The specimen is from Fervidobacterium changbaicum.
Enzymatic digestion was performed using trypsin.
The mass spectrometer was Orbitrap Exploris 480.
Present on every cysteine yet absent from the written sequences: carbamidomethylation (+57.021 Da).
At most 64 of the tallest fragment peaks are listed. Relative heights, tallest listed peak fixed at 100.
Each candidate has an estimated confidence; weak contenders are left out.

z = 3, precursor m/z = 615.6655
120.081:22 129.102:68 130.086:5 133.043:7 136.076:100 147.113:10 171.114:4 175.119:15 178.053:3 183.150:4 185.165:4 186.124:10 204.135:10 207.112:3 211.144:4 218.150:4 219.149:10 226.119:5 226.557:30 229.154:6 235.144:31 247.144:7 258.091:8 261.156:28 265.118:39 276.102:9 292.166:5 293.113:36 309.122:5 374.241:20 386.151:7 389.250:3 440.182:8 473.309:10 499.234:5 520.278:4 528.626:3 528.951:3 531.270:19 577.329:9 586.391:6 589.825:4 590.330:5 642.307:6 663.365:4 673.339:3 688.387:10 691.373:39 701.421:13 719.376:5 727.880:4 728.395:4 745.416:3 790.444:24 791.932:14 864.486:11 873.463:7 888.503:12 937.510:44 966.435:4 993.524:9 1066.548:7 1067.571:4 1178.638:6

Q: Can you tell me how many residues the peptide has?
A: Its length is 16 residues.

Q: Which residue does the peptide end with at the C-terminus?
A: Lysine, i.e. K.

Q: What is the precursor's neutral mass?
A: It is 1843.975 Da, since (m/z − 1.00728) × 3 gives that value.

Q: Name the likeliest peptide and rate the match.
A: {"VYKEFGKEYDIVIGGK": "99%"}

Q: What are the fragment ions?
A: y1+ (147.113), y2+ (204.135), y3+ (261.156), y4+ (374.241), y5+ (473.309), y6+ (586.391), y7+ (701.421), y8+ (864.486), y9+ (993.524), y11+ (1178.638), y11++ (589.825), y12++ (663.365), y13++ (727.880), y14++ (791.932), y15++ (873.463), b4+ (520.278), y1-H2O+ (129.102), y1-NH3+ (130.086), y2-H2O+ (186.124), y13-NH3++ (719.376), a2+ (235.144), immonium F (120.081), immonium Y (136.076), y11++ iso1 (590.330)